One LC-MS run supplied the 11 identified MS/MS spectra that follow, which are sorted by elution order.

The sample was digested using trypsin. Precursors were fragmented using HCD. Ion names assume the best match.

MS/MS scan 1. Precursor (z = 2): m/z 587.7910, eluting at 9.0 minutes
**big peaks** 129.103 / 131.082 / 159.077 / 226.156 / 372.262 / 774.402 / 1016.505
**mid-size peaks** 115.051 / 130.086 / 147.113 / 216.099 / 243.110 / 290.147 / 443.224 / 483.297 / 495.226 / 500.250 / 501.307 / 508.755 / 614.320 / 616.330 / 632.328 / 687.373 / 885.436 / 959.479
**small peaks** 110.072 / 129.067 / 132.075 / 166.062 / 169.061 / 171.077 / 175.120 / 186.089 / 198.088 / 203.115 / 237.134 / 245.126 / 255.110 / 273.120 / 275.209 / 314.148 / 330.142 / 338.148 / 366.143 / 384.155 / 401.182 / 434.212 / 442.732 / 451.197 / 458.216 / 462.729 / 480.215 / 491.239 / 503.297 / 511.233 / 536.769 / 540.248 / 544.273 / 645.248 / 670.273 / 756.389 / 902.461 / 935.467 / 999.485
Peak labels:
147.113,y1
275.209,y2
372.262,y3
501.307,y4
616.330,y5
687.373,y6
774.402,y7
902.461,y8
959.479,y9
1016.505,y10
508.755,y10(2+)
544.273,y11(2+)
159.077,b2
216.099,b3
273.120,b4
401.182,b5
129.103,y1-H2O
130.086,y1-NH3
483.297,y4-H2O
756.389,y7-H2O
885.436,y8-NH3
442.732,y8-H2O(2+)
443.224,y8-NH3(2+)
999.485,y10-NH3
198.088,b3-H2O
255.110,b4-H2O
384.155,b5-NH3
131.082,a2
245.126,a4
115.051,int(GG)
129.067,int(AG)
186.089,int(GQ)
226.156,int(PK)
243.110,int(GGQ)
314.148,int(AGGQ)
330.142,int(GGQS)
Peptide call: SAGGQSADEPKK - near certain, 99%
Theoretical neutral mass: 1173.5626 Da; Backbone bonds with an ion: 11 of 11; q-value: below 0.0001

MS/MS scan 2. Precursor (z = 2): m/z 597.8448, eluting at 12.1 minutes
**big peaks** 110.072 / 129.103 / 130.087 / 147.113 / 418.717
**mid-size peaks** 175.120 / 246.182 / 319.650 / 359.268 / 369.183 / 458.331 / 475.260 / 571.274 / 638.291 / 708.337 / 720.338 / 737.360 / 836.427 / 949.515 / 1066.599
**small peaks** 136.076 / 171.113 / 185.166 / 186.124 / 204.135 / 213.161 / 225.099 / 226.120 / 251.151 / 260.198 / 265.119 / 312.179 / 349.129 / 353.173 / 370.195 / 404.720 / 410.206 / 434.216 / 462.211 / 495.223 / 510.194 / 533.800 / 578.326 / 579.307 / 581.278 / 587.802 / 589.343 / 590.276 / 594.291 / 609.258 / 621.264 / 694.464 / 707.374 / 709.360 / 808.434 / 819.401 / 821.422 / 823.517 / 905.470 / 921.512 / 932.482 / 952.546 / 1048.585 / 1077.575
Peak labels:
147.113,y1
246.182,y2
359.268,y3
458.331,y4
694.464,y6
952.546,y8
1066.599,y9
533.800,y9(2+)
638.291,b5
319.650,b5(2+)
737.360,b6
369.183,b6(2+)
836.427,b7
418.717,b7(2+)
949.515,b8
475.260,b8(2+)
1048.585,b9
129.103,y1-H2O
130.087,y1-NH3
226.120,b2-NH3
621.264,b5-NH3
720.338,b6-NH3
819.401,b7-NH3
410.206,b7-NH3(2+)
932.482,b8-NH3
808.434,a7
921.512,a8
185.166,int(VL-CO)
213.161,int(VL)
495.223,int(EEHV)
510.194,int(NEEH)
110.072,imm. H
Peptide call: KNEEHVVLVK - near certain, 99%
Theoretical neutral mass: 1193.6768 Da; Backbone bonds with an ion: 8 of 9; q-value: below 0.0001

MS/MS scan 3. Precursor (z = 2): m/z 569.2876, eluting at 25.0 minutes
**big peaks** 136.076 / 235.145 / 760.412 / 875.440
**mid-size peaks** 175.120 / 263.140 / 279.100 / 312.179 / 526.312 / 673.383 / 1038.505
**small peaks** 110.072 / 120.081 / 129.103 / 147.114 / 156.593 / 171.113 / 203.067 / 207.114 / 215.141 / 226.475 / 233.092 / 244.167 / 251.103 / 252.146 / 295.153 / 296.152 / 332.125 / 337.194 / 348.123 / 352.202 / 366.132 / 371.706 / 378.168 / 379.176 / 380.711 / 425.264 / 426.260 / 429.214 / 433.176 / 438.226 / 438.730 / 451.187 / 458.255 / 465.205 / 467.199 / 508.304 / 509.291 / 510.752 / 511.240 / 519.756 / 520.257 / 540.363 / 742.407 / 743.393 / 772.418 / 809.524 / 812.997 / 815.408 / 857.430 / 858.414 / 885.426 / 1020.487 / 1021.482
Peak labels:
175.120,y1
312.179,y2
425.264,y3
526.312,y4
673.383,y5
337.194,y5(2+)
760.412,y6
380.711,y6(2+)
875.440,y7
438.226,y7(2+)
1038.505,y8
519.756,y8(2+)
263.140,b2
378.168,b3
295.153,y2-NH3
508.304,y4-H2O
742.407,y6-H2O
743.393,y6-NH3
371.706,y6-H2O(2+)
857.430,y7-H2O
858.414,y7-NH3
429.214,y7-H2O(2+)
1020.487,y8-H2O
1021.482,y8-NH3
510.752,y8-H2O(2+)
511.240,y8-NH3(2+)
235.145,a2
203.067,int(DS)
215.141,int(TI)
251.103,int(YD-CO)
279.100,int(YD)
348.123,int(YDS-H2O)
352.202,int(TIH)
366.132,int(YDS)
451.187,int(DSFT)
110.072,imm. H
120.081,imm. F
136.076,imm. Y
520.257,y8(2+) M+1
Peptide call: VYDSFTIHR - near certain, 99%
Theoretical neutral mass: 1136.5615 Da; Backbone bonds with an ion: 8 of 8; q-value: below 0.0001

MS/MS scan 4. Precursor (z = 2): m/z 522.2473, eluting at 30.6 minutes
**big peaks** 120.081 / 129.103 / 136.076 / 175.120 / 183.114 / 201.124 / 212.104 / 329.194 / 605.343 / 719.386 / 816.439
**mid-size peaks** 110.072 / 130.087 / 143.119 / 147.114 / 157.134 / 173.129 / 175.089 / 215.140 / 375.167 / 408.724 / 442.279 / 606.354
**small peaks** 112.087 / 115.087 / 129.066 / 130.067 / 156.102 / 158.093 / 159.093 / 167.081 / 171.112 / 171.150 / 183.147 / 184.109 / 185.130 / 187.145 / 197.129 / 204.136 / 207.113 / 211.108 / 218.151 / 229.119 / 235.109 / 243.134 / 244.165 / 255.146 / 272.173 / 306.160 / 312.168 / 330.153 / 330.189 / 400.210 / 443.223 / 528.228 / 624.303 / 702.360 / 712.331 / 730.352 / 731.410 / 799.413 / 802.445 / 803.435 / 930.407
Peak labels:
147.114,y1
218.151,y2
712.331,y6
930.407,y8
201.124,b2
129.103,y1-H2O
130.087,y1-NH3
183.114,b2-H2O
173.129,a2
136.076,imm. Y
Peptide call: ISMAYMEAK - near certain, 99%
Theoretical neutral mass: 1042.4827 Da; Backbone bonds with an ion: 5 of 8; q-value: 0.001

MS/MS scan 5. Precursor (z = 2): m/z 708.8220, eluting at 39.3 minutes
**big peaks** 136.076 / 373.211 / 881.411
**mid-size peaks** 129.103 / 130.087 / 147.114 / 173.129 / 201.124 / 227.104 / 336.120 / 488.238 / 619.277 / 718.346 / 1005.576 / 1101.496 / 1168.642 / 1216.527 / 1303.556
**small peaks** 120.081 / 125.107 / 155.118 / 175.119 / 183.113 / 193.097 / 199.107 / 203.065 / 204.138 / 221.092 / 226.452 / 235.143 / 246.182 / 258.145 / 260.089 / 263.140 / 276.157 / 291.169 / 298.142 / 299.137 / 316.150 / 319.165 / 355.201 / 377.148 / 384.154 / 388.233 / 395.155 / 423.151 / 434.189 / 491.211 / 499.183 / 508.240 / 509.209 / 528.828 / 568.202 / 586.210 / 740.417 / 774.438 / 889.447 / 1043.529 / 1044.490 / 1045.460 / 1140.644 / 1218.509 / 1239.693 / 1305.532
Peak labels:
147.114,y1
276.157,y2
373.211,y3
488.238,y4
619.277,y5
718.346,y6
881.411,y7
1101.496,y9
1216.527,y10
1303.556,y11
201.124,b2
316.150,b3
129.103,y1-H2O
130.087,y1-NH3
258.145,y2-H2O
355.201,y3-H2O
183.113,b2-H2O
298.142,b3-H2O
173.129,a2
193.097,int(GY-CO)
199.107,int(PE-CO)
203.065,int(SD)
221.092,int(GY)
227.104,int(PE)
235.143,int(YV-CO)
260.089,int(SDG)
263.140,int(YV)
336.120,int(DGY)
384.154,int(GYY)
423.151,int(SDGY)
499.183,int(DGYY)
509.209,int(YVMD)
136.076,imm. Y
Peptide call: LSDGYYVMDPEK - near certain, 99%
Theoretical neutral mass: 1415.6279 Da; Backbone bonds with an ion: 10 of 11; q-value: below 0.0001

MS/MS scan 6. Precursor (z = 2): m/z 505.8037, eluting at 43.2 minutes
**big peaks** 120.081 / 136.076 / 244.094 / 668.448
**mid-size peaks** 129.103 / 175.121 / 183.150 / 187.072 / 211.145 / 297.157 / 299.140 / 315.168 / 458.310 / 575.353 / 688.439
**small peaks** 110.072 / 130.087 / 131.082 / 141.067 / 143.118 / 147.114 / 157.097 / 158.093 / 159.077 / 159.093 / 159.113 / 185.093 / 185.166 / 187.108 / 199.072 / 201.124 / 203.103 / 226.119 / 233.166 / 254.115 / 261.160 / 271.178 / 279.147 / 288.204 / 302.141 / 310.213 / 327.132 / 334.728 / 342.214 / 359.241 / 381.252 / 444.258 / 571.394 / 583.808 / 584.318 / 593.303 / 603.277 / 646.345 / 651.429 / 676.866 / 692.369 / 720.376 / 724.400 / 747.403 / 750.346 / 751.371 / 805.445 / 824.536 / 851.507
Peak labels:
175.121,y1
288.204,y2
359.241,y3
458.310,y4
571.394,y5
668.448,y6
334.728,y6(2+)
824.536,y8
187.072,b2
244.094,b3
158.093,y1-NH3
271.178,y2-NH3
342.214,y3-NH3
159.077,a2
310.213,int(VPL)
381.252,int(PLVA)
Peptide call: ADGVPLVAIR - near certain, 99%
Theoretical neutral mass: 1009.5920 Da; Backbone bonds with an ion: 8 of 9; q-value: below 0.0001

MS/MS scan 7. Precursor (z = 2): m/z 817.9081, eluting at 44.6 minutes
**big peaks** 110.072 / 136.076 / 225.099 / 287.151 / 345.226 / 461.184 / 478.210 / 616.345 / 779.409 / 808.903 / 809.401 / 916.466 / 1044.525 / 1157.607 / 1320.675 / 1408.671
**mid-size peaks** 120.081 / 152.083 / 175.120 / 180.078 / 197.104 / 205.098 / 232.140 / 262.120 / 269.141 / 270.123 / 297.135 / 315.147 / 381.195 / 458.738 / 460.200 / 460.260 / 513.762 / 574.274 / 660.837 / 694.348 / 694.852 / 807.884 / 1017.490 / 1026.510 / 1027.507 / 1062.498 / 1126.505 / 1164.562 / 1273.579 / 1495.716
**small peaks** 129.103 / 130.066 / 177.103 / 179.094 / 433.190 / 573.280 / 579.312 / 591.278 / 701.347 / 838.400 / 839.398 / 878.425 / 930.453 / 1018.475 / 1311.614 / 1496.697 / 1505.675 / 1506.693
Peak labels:
175.120,y1
232.140,y2
345.226,y3
616.345,y6
779.409,y7
916.466,y8
458.738,y8(2+)
1044.525,y9
1157.607,y10
579.312,y10(2+)
1320.675,y11
660.837,y11(2+)
315.147,b2
478.210,b3
1026.510,y9-H2O
1027.507,y9-NH3
513.762,y9-H2O(2+)
297.135,b2-H2O
460.200,b3-H2O
461.184,b3-NH3
573.280,b4-H2O
574.274,b4-NH3
701.347,b5-H2O
838.400,b6-H2O
1273.579,b10-NH3
287.151,a2
808.903,precursor-H2O(2+)
809.401,precursor-NH3(2+)
110.072,imm. H
136.076,imm. Y
Peptide call: QWYLQHYGVDIGR - near certain, 99%
Theoretical neutral mass: 1633.8001 Da; Backbone bonds with an ion: 9 of 12; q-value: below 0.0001

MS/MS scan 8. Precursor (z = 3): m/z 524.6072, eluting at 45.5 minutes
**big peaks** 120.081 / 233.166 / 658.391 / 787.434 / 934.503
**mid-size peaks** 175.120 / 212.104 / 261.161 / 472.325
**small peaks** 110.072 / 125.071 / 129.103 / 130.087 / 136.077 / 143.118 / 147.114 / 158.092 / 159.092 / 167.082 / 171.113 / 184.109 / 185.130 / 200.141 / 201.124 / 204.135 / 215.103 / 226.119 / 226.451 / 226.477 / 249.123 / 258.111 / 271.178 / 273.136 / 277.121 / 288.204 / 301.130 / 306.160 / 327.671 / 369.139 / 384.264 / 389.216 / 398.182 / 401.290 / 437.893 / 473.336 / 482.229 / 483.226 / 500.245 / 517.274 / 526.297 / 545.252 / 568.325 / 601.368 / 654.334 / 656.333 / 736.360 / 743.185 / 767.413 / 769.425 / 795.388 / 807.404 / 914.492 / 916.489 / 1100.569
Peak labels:
147.114,y1
204.135,y2
389.216,y4
517.274,y5
654.334,y6
327.671,y6(2+)
767.413,y7
914.492,y8
1100.569,y9
656.333,y11(2+)
437.893,y11(3+)
261.161,b2
129.103,y1-H2O
130.087,y1-NH3
500.245,y5-NH3
233.166,a2
184.109,int(PN-CO)
212.104,int(PN)
273.136,int(NW-CO)
301.130,int(NW)
398.182,int(PNW)
545.252,int(PNWF)
110.072,imm. H
120.081,imm. F
159.092,imm. W
Peptide call: FIPNWFLHQNAGK - near certain, 99%
Theoretical neutral mass: 1570.8045 Da; Backbone bonds with an ion: 9 of 12; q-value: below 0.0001

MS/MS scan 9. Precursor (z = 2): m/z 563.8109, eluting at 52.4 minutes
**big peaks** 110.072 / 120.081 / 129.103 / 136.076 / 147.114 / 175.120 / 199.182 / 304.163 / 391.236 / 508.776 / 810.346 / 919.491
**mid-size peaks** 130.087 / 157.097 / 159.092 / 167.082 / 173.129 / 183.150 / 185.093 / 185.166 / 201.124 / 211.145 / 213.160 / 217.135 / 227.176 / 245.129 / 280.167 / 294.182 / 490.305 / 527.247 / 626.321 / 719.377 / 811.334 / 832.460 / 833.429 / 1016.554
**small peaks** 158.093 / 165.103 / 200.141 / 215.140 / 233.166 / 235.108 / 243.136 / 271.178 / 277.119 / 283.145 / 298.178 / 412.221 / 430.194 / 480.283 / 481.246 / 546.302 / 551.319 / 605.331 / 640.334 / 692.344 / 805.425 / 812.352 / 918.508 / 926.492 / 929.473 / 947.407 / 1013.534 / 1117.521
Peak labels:
147.114,y1
480.283,y4
551.319,y5
926.492,y8
1013.534,y9
201.124,b2
129.103,y1-H2O
130.087,y1-NH3
173.129,a2
120.081,imm. F
136.076,imm. Y
Peptide call: LSDFLAYAVK - very likely, 90%
Theoretical neutral mass: 1125.6070 Da; Backbone bonds with an ion: 5 of 9; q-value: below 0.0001

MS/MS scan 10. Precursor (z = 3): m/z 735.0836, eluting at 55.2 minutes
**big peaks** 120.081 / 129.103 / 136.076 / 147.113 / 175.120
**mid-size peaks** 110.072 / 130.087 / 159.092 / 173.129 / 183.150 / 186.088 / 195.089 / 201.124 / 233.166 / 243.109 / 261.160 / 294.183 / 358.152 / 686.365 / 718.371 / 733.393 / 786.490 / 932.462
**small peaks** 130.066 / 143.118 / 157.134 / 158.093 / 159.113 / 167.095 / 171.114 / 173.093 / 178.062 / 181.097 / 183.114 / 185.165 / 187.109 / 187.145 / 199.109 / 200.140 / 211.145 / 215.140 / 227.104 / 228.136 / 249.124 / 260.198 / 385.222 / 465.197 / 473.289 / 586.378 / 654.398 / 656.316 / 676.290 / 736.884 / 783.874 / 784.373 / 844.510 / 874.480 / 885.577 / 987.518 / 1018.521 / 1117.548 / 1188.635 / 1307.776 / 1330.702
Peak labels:
175.120,y1
473.289,y4
586.378,y5
786.490,y7
885.577,y8
1307.776,y12
654.398,y12(2+)
261.160,b2
158.093,y1-NH3
385.222,b4-H2O
233.166,a2
110.072,imm. H
120.081,imm. F
Peptide call: LFAANHNKPPDIVSILIANR - very likely, 90%
Theoretical neutral mass: 2202.2273 Da; Backbone bonds with an ion: 7 of 19; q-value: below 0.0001

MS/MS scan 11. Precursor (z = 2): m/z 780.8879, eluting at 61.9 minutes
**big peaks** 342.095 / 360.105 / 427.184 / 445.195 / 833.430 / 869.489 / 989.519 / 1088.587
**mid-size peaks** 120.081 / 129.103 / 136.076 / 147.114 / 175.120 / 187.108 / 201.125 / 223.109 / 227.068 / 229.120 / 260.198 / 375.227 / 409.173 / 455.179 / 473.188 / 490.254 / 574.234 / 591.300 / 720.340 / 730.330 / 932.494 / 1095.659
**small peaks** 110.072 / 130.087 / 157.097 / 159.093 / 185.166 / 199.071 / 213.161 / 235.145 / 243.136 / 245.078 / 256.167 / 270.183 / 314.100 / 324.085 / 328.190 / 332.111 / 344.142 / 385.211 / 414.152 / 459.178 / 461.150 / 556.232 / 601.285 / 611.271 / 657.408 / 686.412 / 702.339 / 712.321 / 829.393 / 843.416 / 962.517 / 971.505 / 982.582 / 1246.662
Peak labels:
147.114,y1
260.198,y2
375.227,y3
490.254,y4
591.300,y5
720.340,y6
833.430,y7
932.494,y8
989.519,y9
1088.587,y10
245.078,b2
360.105,b3
473.188,b4
129.103,y1-H2O
130.087,y1-NH3
702.339,y6-H2O
971.505,y9-H2O
227.068,b2-H2O
342.095,b3-H2O
455.179,b4-H2O
611.271,b6-H2O
332.111,a3
445.195,a4
157.097,int(VG)
185.166,int(IV-CO)
201.125,int(DI-CO)
213.161,int(IV)
229.120,int(DI)
243.136,int(LE)
256.167,int(VGV)
270.183,int(IVG)
328.190,int(DIV)
385.211,int(DIVG)
461.150,int(ETDD)
Peptide call: EDDIVGVLETDDIK - near certain, 99%
Theoretical neutral mass: 1559.7566 Da; Backbone bonds with an ion: 12 of 13; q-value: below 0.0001